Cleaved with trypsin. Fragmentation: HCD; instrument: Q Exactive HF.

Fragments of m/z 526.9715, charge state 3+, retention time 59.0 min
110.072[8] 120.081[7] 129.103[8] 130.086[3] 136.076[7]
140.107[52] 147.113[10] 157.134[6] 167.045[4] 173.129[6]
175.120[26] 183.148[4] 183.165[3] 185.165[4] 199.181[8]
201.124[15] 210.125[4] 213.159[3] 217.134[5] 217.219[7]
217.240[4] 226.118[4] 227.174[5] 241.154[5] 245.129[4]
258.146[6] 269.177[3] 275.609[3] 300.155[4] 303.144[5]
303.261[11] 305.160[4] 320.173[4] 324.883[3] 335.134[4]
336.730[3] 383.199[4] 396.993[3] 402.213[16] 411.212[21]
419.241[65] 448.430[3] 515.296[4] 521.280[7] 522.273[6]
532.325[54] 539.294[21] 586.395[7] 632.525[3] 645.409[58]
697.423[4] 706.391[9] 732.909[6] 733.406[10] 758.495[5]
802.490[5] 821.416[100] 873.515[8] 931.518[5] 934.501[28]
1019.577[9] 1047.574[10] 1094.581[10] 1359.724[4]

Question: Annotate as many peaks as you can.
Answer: 175.120 (y(1)), 419.241 (y(3)), 210.125 (y(3)^2), 532.325 (y(4)), 645.409 (y(5)), 758.495 (y(6)), 873.515 (y(7)), 320.173 (b(2)), 522.273 (b(4)), 706.391 (b(5)), 821.416 (b(6)), 411.212 (b(6)^2), 934.501 (b(7)), 305.160 (y(2)-17), 402.213 (y(3)-17), 515.296 (y(4)-17), 303.144 (b(2)-17), 199.181 (internal II-28), 217.134 (internal PF-28), 227.174 (internal II), 245.129 (internal PF), 300.155 (internal K(prop)D), 120.081 (imm F), 136.076 (imm Y)

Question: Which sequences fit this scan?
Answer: YRTTK(prop)DIILPFR
Certainty: 0.90
Alternatives: none

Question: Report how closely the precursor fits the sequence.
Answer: Against the calculated m/z of 526.9716, the error is -0.2 ppm.

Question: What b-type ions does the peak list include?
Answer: b2, b4, b5, b6 and b7.

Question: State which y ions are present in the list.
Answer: y1, y3, y4, y5, y6 and y7.

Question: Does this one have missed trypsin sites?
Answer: The missed-cleavage count is 1, with no cut after R2.